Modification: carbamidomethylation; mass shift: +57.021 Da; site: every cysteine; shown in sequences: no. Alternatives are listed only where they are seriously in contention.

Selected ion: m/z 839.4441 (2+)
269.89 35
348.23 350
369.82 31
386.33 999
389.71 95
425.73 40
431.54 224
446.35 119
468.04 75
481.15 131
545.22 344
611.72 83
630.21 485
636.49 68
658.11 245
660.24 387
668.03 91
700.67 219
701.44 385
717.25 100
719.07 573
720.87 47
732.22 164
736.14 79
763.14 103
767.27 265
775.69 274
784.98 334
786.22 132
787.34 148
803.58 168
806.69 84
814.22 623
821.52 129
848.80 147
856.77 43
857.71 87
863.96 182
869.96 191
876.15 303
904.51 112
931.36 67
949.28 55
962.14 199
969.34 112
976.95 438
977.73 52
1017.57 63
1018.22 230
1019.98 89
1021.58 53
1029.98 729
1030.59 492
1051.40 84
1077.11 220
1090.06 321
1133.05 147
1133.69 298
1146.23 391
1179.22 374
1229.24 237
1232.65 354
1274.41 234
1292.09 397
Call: AGLGM[Oxidation]VDGFLAMLPAAK
Est. probability: 0.99
PTMs: oxidation on M5 | Elemental formula: C75H124N18O21S2 | Monoisotopic mass: 1676.8630 Da | Intensity explained: 36% | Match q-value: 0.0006 | Source protein: Uracil phosphoribosyltransferase (upp, A0A2T5IN55) | Observed mass: 1676.874 Da | Stretches of unproven order: A1-G2, G4-M5, M12-L13, P14-K17
Ion assignments:
386.33,y4
446.35,b5
481.15,y9^2 or y5-18
545.22,b6
630.21,y6
660.24,b7
701.44,y7
717.25,b8
719.07,y14^2
775.69,y15^2
814.22,y8
949.28,a10
1133.69,y11
1232.65,y12

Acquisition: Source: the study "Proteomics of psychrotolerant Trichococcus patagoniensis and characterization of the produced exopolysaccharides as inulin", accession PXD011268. Origin (species): Trichococcus patagoniensis. Sample conditions: strain: DSM 18806T; material: cells; treatment: growth at 30 °C; extract: French press lysate, in-gel tryptic digest; fraction: gel slice d. Protein cleavage by trypsin. Mass spectrometer LTQ Orbitrap, fragmentation CID. The fragment scans are low resolution (about ±0.5 m/z).